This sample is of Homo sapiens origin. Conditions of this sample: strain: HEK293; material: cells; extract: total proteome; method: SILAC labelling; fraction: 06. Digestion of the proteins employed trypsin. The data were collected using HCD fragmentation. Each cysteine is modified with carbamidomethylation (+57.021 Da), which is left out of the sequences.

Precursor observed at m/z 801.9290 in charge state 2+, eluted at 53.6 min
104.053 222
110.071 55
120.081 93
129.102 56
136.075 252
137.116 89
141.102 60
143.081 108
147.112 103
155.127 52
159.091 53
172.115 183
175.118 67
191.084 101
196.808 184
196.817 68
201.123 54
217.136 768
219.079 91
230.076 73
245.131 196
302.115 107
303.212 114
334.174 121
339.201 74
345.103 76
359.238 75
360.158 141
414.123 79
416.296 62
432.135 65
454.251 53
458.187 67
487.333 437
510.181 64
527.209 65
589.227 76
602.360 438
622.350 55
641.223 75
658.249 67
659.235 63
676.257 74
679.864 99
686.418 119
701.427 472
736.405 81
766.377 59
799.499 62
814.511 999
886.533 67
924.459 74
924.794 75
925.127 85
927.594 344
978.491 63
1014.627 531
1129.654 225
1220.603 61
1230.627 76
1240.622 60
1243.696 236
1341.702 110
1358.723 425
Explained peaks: [(147.112, "y1+"), (303.212, "y2+"), (416.296, "y3+"), (487.333, "y4+"), (602.360, "y5+"), (701.427, "y6+"), (814.511, "y7+"), (927.594, "y8+"), (1014.627, "y9+"), (1129.654, "y10+"), (1243.696, "y11+"), (622.350, "y11++"), (1358.723, "y12+"), (679.864, "y12++"), (736.405, "y13++"), (245.131, "b2+"), (360.158, "b3+"), (589.227, "b5+"), (676.257, "b6+"), (129.102, "y1-H2O+"), (1341.702, "y12-NH3+"), (658.249, "b6-H2O+"), (659.235, "b6-NH3+"), (217.136, "a2+"), (201.123, "internal SI"), (230.076, "internal DN"), (345.103, "internal DND"), (432.135, "internal DNDS"), (458.187, "internal LDND"), (104.053, "immonium M")]
Likeliest peptide: MLDNDSILVDAIRK 0.99
Modifications: none
Calculated monoisotopic mass: 1601.8447 Da
Precursor mass error: -0.8 ppm
Intensity explained: 69%
Neutral mass: 1601.843 Da
Order taken from the database: none